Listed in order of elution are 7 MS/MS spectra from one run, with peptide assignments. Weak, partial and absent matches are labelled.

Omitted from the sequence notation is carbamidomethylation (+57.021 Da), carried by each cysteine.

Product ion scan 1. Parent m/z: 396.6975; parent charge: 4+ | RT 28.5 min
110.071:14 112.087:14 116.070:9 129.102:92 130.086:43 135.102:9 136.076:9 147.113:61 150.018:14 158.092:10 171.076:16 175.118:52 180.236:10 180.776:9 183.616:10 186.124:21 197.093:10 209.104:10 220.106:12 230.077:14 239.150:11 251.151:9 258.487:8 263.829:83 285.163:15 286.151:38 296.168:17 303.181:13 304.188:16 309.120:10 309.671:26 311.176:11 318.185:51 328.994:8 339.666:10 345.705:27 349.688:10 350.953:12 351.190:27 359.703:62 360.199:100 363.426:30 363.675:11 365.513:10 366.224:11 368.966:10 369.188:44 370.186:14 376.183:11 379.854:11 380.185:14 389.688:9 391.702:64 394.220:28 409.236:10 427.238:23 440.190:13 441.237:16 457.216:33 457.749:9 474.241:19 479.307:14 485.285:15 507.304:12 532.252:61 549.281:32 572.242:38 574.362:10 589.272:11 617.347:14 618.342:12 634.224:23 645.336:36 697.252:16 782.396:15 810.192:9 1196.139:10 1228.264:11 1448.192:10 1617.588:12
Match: GKAHIQM(ox)VNDNGQR
Estimated confidence: 0.99
Other contenders: none in contention
Interpreted peaks:
- y1, 175.12
- y2, 303.18
- y3, 360.20
- y4, 474.24
- y5, 589.27
- b2, 186.12
- b4, 394.22
- b5, 507.30
- b6++, 318.19
- b7, 782.40
- b7++, 391.70
- b8++, 441.24
- y1-NH3, 158.09
- y2-NH3, 286.15
- y4-NH3, 457.22
- y5-NH3, 572.24
- b3-H2O, 239.15
- b6-H2O, 617.35
- b6-NH3, 618.34
- b6-NH3++, 309.67
- a4, 366.22
- a5, 479.31
- imm(H), 110.07
- imm(R-NH3), 112.09

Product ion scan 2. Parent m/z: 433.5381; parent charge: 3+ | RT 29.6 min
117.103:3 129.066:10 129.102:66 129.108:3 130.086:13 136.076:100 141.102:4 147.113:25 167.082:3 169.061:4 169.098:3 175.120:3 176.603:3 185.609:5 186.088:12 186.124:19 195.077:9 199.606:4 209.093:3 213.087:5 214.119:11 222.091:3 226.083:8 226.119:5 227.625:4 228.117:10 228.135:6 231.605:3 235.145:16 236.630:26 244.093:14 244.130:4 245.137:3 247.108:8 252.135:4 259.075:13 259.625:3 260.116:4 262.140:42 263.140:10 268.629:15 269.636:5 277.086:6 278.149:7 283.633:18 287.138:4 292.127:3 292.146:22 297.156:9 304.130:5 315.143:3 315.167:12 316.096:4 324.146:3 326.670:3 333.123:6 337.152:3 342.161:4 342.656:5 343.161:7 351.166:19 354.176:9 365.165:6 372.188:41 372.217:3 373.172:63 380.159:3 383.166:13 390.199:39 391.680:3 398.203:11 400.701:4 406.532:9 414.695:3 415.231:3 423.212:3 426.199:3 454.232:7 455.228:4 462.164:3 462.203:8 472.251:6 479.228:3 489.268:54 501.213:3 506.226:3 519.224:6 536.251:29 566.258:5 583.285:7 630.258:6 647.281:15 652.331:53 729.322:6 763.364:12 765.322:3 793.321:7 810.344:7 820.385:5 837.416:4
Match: GKEM(ox)GQYVQDK
Estimated confidence: 0.99
Other contenders: none in contention
Interpreted peaks:
- y1, 147.11
- y2, 262.14
- y3, 390.20
- y4, 489.27
- y4++, 245.14
- y5, 652.33
- y5++, 326.67
- y7, 837.42
- b2, 186.12
- b3, 315.17
- b4, 462.20
- b4++, 231.61
- b5, 519.22
- b5++, 260.12
- b6, 647.28
- b6++, 324.15
- b7, 810.34
- y1-H2O, 129.10
- y1-NH3, 130.09
- y2-H2O, 244.13
- y3-H2O, 372.19
- y3-NH3, 373.17
- y6-NH3, 763.36
- y7-NH3, 820.39
- b2-NH3, 169.10
- b3-H2O, 297.16
- b4-CH4SO, 398.20
- b5-CH4SO, 455.23
- b5-H2O, 501.21
- b6-CH4SO, 583.29
- b6-NH3, 630.26
- b6-H2O++, 315.14
- b7-NH3, 793.32
- internal GQ, 186.09
- internal VQ, 228.14
- internal YV-CO, 235.15
- internal QD, 244.09
- internal EM(ox)-H2O, 259.08
- internal YV, 263.14
- internal EM(ox), 277.09
- internal QY, 292.13
- internal M(ox)GQ, 333.12
- internal VQD, 343.16
- internal EM(ox)GQ, 462.16
- internal YVQD, 506.23
- imm(Y), 136.08

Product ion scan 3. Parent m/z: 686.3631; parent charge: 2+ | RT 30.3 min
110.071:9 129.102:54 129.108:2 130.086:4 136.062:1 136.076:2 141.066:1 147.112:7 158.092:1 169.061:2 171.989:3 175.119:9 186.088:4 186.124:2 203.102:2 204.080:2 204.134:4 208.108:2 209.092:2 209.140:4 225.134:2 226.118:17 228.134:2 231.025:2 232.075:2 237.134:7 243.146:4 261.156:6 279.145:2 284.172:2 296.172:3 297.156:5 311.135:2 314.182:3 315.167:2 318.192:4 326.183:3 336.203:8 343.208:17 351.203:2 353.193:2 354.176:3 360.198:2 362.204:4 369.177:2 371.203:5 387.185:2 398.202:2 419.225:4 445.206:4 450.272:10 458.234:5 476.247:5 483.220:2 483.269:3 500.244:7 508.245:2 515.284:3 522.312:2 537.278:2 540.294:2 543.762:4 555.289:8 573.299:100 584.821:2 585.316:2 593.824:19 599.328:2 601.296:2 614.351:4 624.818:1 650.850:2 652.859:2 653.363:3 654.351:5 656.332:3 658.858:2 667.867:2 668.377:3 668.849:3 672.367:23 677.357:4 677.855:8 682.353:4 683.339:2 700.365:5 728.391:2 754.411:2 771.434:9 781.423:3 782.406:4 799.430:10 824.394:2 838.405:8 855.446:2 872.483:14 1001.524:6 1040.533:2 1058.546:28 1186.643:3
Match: ANKGETVVPGGTGGK
Estimated confidence: 0.99
Other contenders: none in contention
Interpreted peaks:
- y1, 147.11
- y2, 204.13
- y3, 261.16
- y4, 362.20
- y5, 419.23
- y6, 476.25
- y7, 573.30
- y8, 672.37
- y9, 771.43
- y10, 872.48
- y11, 1001.52
- y12, 1058.55
- y13, 1186.64
- y13++, 593.82
- y14++, 650.85
- b2, 186.09
- b3, 314.18
- b4, 371.20
- b5, 500.24
- b6, 601.30
- b7, 700.37
- b8, 799.43
- y1-H2O, 129.10
- y1-NH3, 130.09
- y2-H2O, 186.12
- y3-H2O, 243.15
- y6-H2O, 458.23
- y7-H2O, 555.29
- y8-H2O, 654.35
- y9-NH3, 754.41
- y12-H2O, 1040.53
- y13-H2O++, 584.82
- y13-NH3++, 585.32
- b2-NH3, 169.06
- b3-H2O, 296.17
- b3-NH3, 297.16
- b4-H2O, 353.19
- b4-NH3, 354.18
- b5-NH3, 483.22
- b7-H2O, 682.35
- b7-NH3, 683.34
- b8-H2O, 781.42
- b8-NH3, 782.41
- a2, 158.09
- a4, 343.21
- p-H2O++, 677.36
- p-NH3++, 677.86
- internal KGE, 315.17
- internal GETV, 387.19

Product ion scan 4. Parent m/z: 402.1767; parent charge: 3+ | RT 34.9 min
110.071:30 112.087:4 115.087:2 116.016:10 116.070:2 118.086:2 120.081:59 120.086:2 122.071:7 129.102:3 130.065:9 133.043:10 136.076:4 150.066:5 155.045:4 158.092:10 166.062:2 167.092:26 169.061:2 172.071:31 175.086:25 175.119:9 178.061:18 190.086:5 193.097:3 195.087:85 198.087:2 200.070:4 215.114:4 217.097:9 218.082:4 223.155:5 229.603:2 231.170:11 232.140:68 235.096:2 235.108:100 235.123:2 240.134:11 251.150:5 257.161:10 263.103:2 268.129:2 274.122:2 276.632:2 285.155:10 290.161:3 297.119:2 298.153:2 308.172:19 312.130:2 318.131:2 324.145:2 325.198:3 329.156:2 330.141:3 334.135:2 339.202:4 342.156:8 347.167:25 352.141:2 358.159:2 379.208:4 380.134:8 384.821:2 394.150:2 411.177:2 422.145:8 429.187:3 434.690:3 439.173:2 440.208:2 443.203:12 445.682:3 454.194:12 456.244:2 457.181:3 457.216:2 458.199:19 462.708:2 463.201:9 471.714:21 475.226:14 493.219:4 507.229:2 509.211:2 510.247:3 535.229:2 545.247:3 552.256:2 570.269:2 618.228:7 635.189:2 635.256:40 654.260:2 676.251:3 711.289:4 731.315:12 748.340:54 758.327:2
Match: DFGHLCQDGR
Estimated confidence: 0.99
Other contenders: none in contention
Interpreted peaks:
- y1, 175.12
- y2, 232.14
- y3, 347.17
- y4, 475.23
- y5, 635.26
- y5++, 318.13
- y6, 748.34
- y7++, 443.20
- y8++, 471.71
- y9++, 545.25
- b2, 263.10
- b4, 457.18
- b5, 570.27
- y1-NH3, 158.09
- y2-NH3, 215.11
- y3-H2O, 329.16
- y3-NH3, 330.14
- y4-H2O, 457.22
- y4-NH3, 458.20
- y4-NH3++, 229.60
- y5-NH3, 618.23
- y6-NH3, 731.32
- y7-NH3++, 434.69
- y8-H2O++, 462.71
- y8-NH3++, 463.20
- b4-H2O, 439.17
- b5-H2O, 552.26
- b5-H2O++, 276.63
- a2, 235.11
- a4, 429.19
- internal GH-CO, 167.09
- internal GH, 195.09
- internal HL-CO, 223.16
- internal HL, 251.15
- internal LC, 274.12
- internal GHL, 308.17
- internal FGH, 342.16
- internal HLC, 411.18
- imm(H), 110.07
- imm(R-NH3), 112.09
- imm(F), 120.08
- imm(C(cam)), 133.04

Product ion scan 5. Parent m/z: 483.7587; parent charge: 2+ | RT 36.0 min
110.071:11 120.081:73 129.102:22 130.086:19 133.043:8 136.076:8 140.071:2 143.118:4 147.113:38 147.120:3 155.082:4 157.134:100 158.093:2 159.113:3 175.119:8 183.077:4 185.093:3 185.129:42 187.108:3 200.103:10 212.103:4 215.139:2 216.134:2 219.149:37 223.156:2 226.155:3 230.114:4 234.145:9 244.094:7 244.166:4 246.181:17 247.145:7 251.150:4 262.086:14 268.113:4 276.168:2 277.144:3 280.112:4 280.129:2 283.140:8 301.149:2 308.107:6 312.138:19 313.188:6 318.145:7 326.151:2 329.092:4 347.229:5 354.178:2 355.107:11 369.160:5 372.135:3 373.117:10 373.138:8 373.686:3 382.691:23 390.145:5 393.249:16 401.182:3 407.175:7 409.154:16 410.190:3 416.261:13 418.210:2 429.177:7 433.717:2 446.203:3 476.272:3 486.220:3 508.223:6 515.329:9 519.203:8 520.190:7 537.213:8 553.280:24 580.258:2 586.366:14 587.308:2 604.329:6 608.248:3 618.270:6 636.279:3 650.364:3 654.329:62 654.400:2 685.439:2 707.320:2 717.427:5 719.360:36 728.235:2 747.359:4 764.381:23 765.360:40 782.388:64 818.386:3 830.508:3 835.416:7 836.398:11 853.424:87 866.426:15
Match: LAQTCFVK
Estimated confidence: 0.99
Other contenders: none in contention
Interpreted peaks:
- y1, 147.11
- y2, 246.18
- y3, 393.25
- y4, 553.28
- y4++, 277.14
- y5, 654.33
- y6, 782.39
- y7, 853.42
- b2, 185.13
- b3, 313.19
- y1-H2O, 129.10
- y1-NH3, 130.09
- y6-H2O, 764.38
- y6-NH3, 765.36
- y6-H2O++, 382.69
- y7-H2O, 835.42
- y7-NH3, 836.40
- y7-H2O++, 418.21
- a2, 157.13
- internal AQ, 200.10
- internal QT-H2O, 212.10
- internal QT, 230.11
- internal TC, 262.09
- internal CF-CO, 280.11
- internal AQT-H2O, 283.14
- internal AQT, 301.15
- internal CF, 308.11
- internal QTC-H2O, 372.14
- internal QTC, 390.15
- internal CFV, 407.18
- internal TCF, 409.15
- internal TCFV, 508.22
- internal QTCF, 537.21
- imm(F), 120.08
- imm(C(cam)), 133.04
Probably co-isolated: VFDQEISK (2+, m/z 483.25): y2 234.15, b2 247.15, y3 347.23, y4 476.27, y5 604.33, y6 719.36, y7 866.43

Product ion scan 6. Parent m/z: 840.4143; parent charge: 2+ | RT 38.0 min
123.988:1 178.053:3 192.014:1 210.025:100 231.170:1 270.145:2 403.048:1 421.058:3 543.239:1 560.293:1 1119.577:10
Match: GTSDTVPEQLDYAKR
Estimated confidence: 0.60
Other contenders: none in contention
Interpreted peaks:
- y9, 1119.58
- y9++, 560.29
- b6-H2O, 543.24

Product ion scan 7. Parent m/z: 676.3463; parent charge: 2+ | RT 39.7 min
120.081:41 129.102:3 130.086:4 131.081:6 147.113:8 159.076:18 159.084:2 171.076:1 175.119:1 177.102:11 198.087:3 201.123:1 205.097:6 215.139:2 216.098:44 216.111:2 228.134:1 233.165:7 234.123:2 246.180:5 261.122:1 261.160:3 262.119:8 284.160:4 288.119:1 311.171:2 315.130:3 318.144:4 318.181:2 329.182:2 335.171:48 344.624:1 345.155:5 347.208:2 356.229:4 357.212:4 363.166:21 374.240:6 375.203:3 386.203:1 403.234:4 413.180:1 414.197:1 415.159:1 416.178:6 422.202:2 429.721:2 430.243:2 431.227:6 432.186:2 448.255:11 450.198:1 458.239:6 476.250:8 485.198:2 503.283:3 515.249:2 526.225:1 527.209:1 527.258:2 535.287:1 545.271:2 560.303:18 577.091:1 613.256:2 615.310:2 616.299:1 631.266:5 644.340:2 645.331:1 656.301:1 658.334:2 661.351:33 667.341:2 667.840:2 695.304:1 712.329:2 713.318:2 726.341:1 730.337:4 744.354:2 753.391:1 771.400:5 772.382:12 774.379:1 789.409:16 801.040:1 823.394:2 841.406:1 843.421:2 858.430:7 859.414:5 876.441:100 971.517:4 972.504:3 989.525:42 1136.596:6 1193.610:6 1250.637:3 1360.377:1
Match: TGGFLSQTGEQVK
Estimated confidence: 0.99
Other contenders: none in contention
Interpreted peaks:
- y1, 147.11
- y2, 246.18
- y3, 374.24
- y4, 503.28
- y5, 560.30
- y6, 661.35
- y7, 789.41
- y8, 876.44
- y9, 989.53
- y10, 1136.60
- y11, 1193.61
- y12, 1250.64
- b2, 159.08
- b3, 216.10
- b4, 363.17
- b5, 476.25
- y1-H2O, 129.10
- y1-NH3, 130.09
- y3-H2O, 356.23
- y3-NH3, 357.21
- y7-H2O, 771.40
- y7-NH3, 772.38
- y7-H2O++, 386.20
- y8-H2O, 858.43
- y8-NH3, 859.41
- y8-H2O++, 429.72
- y9-H2O, 971.52
- y9-NH3, 972.50
- b3-H2O, 198.09
- b4-H2O, 345.16
- b5-H2O, 458.24
- b6-H2O, 545.27
- b8-H2O, 774.38
- a2, 131.08
- a4, 335.17
- a5, 448.26
- p-H2O++, 667.34
- internal GF-CO, 177.10
- internal LS, 201.12
- internal GF, 205.10
- internal QV, 228.13
- internal FL-CO, 233.17
- internal FL, 261.16
- internal GGF, 262.12
- internal TGE, 288.12
- internal LSQ-H2O, 311.17
- internal GEQ, 315.13
- internal GFL, 318.18
- internal LSQ, 329.18
- internal GGFL, 375.20
- internal GEQV, 414.20
- internal QTGE, 416.18
- imm(F), 120.08
- p-H2O++ M+1, 667.84

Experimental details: Sample details: organism: Brassica napus; material: rapeseed protein isolate; extract: alkaline extraction, acid precipitation, soluble at pH 7.2, ultrafiltration 3 kDa. enzyme=trypsin. Instrument: Orbitrap Exploris 480 (fragmentation by HCD).